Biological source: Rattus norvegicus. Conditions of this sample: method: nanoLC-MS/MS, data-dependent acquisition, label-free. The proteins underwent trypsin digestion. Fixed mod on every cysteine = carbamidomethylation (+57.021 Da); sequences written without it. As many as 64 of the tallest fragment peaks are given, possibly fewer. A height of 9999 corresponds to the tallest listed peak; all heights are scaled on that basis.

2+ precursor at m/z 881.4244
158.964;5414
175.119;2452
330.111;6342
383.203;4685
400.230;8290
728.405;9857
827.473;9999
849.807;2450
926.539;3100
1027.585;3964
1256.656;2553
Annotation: 175.12 [y1 +R]; 400.23 [y3 +PQ]; 728.41 [y7]; 827.47 [y8 +V]; 926.54 [y9 +V]; 1027.59 [y10 +T]; 1256.66 [y12 +ND]; 383.20 [y3-NH3]; 330.11 [b3-H2O]
Assignment: EAM[+15.9949]GTNDTVVGGTLPQR, high
Modified residues: oxidation on M3 | Elemental formula: C71H120N22O28S | Precursor mass error: -1.2 ppm | Protein match: Fatty acid synthase (Fasn, P12785) | Protein positions: 2065-2081 | Taxon: Rattus norvegicus | Neutral mass: 1760.834 Da | Specificity: one end was not made by the enzyme | Order not shown by the fragments: E1-T5, N6-D7, G11-L14, P15-Q16